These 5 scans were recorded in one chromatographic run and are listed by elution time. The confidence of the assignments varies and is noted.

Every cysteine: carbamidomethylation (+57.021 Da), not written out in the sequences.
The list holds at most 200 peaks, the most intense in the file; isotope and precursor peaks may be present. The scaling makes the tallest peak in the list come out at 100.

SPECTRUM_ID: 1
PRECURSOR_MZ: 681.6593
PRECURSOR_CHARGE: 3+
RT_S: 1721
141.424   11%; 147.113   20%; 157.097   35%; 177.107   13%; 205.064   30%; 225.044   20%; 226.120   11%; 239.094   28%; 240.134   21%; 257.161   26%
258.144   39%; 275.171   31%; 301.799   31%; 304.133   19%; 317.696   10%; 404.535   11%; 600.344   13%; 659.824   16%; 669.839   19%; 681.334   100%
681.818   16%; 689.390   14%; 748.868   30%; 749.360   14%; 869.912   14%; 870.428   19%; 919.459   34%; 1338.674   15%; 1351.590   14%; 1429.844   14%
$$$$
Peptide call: unidentified
Neutral mass: 2041.956 Da

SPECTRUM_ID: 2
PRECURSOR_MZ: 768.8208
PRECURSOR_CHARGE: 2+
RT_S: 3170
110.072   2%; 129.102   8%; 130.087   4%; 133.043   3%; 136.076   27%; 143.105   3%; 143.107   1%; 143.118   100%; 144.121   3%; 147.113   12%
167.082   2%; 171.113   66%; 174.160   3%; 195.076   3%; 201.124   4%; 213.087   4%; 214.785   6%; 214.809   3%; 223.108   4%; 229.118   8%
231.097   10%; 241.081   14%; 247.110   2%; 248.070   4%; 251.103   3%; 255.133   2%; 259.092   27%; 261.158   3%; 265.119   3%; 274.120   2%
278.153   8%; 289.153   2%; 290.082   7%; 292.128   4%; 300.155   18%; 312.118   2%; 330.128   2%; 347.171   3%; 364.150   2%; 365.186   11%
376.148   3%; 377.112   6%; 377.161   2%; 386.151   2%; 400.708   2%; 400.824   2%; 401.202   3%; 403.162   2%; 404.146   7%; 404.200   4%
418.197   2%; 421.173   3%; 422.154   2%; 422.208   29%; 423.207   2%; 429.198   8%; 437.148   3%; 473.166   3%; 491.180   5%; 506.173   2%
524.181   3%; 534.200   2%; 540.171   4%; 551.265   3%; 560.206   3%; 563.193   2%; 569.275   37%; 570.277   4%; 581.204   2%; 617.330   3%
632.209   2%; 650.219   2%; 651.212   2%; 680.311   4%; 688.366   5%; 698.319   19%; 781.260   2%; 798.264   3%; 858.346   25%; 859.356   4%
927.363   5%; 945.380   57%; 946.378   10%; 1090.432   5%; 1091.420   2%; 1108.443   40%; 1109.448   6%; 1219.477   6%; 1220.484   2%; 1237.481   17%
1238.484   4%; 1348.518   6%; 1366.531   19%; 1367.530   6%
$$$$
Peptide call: none found
Neutral mass: 1535.627 Da

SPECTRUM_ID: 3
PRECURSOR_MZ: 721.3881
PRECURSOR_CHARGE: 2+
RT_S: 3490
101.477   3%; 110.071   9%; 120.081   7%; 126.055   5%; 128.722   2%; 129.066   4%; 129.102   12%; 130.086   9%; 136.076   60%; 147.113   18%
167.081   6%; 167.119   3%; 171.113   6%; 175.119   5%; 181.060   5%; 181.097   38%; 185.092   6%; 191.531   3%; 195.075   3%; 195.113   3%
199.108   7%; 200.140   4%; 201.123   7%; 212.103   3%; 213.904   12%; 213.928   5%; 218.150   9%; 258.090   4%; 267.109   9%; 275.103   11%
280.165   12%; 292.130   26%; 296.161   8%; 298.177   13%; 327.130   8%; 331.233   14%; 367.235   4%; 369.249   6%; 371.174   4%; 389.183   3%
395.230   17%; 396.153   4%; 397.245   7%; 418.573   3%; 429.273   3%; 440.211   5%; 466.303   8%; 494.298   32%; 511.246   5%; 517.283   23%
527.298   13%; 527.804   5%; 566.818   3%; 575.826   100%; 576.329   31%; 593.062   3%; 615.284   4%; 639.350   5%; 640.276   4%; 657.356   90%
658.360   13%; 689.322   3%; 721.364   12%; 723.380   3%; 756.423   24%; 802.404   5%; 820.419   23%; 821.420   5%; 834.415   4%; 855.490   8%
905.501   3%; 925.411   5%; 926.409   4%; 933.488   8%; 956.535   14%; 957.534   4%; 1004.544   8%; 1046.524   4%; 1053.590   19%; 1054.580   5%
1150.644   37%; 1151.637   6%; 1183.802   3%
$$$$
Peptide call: unassigned
Neutral mass: 1440.762 Da

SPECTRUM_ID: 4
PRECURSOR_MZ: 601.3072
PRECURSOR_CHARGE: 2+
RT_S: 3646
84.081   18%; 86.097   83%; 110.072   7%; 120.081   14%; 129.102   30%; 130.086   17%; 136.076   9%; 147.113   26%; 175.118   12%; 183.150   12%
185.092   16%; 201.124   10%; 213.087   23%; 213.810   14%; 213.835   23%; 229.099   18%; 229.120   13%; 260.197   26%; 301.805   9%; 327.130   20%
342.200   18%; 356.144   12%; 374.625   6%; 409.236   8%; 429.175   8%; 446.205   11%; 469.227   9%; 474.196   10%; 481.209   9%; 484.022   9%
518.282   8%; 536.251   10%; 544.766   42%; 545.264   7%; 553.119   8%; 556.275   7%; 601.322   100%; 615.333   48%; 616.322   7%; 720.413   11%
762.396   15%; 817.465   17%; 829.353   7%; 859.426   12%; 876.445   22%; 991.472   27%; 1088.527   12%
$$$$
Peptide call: IPDNFPEELK
Posterior probability: 99%
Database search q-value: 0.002
Neutral mass: 1200.600 Da
Matched peaks: 86.10 imm. L/I | 615.33 y5 | 544.77 y9^2 | 129.10 y1-H2O | 991.47 y8 | 260.20 y2 | 147.11 y1 | 213.09 PD internal | 876.45 y7 | 327.13 PDN internal | 84.08 imm. K-NH3 | 130.09 y1-NH3 | 185.09 PD-CO internal | 762.40 y6 | 120.08 imm. F | 859.43 y7-NH3 | 183.15 a2 | 356.14 PEE internal | 1088.53 y9 | 474.20 PDNF internal | 536.25 y9-NH3^2 | 469.23 PEEL internal | 518.28 y4 | 545.26 y9^2+i

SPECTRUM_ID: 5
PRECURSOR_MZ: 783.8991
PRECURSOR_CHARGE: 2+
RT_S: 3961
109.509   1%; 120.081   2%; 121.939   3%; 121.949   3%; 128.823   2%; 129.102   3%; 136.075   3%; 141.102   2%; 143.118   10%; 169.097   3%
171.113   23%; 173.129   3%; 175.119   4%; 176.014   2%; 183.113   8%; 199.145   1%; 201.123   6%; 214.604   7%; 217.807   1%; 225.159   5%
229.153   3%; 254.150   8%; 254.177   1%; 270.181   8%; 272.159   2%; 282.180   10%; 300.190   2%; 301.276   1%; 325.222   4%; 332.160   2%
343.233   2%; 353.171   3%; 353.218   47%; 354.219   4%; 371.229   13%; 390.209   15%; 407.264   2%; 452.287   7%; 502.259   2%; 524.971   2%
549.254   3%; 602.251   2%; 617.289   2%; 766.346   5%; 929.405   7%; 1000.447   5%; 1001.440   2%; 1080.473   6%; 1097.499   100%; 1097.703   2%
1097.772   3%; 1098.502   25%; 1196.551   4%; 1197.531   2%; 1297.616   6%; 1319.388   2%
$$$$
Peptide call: no confident match
Neutral mass: 1565.784 Da

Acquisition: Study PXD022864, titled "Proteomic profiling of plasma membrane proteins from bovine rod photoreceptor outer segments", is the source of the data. Species listed for the study: Bos taurus and Mus musculus. Experimental condition: material: retina serial section; section number: 4. Peptides were generated by digestion with trypsin. Spectra from Q Exactive HF, fragmentation method HCD.